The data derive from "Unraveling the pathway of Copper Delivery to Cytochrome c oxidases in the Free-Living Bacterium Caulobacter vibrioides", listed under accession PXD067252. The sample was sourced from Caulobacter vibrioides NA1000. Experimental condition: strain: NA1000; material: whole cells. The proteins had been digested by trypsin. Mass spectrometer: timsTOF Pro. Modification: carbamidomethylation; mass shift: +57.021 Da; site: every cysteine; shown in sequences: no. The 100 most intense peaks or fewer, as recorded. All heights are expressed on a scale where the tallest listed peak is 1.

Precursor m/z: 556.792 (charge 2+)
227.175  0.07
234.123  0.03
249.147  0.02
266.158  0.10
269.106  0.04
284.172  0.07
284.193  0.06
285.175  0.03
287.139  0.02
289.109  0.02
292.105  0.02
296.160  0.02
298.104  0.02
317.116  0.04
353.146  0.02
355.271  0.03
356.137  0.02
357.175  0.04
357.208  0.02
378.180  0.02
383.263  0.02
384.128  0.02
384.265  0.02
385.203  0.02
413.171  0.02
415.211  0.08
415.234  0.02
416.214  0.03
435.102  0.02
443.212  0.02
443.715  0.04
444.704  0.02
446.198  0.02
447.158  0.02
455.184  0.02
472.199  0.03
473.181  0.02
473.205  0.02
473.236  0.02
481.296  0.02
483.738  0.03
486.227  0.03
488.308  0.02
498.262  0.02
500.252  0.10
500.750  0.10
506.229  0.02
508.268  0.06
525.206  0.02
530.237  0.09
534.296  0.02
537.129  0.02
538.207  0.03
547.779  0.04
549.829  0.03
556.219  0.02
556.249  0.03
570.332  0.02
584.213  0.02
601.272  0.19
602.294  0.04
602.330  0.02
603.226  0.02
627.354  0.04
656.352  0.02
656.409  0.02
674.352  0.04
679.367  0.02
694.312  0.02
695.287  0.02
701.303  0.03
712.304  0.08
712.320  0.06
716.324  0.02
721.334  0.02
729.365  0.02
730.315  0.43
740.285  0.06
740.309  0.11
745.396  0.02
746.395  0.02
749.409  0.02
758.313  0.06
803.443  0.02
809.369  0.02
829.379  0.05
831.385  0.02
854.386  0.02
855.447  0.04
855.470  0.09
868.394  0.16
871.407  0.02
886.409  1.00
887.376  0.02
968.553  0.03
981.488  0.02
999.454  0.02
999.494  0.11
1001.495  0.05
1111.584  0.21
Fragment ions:
m/z 227.175: b(2)
m/z 269.106: internal MH
m/z 284.172: y(2)
m/z 284.193: b(3)
m/z 285.175: y(2) isotope
m/z 355.271: a(4)
m/z 357.175: internal GVEA
m/z 383.263: b(4)
m/z 415.211: y(3)
m/z 416.214: y(3) isotope
m/z 443.715: y(8) 2+
m/z 483.738: b(9) 2+
m/z 500.252: y(9) 2+
m/z 500.750: y(9) 2+ isotope
m/z 530.237: y(4)
m/z 547.779: precursor-H2O 2+
m/z 601.272: y(5)
m/z 712.304: y(6)-H2O
m/z 730.315: y(6)
m/z 829.379: y(7)
m/z 868.394: y(8)-H2O
m/z 886.409: y(8)
m/z 981.488: y(9)-H2O
m/z 999.494: y(9)
Interpretation: ILGVEADMHK (prob. 99%)
Matched intensity: 57%; Cleavages seen: 9 of 9; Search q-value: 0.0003; Organism: Caulobacter vibrioides; Observed mass: 1111.569 Da; Peptide ends: one end was not made by the enzyme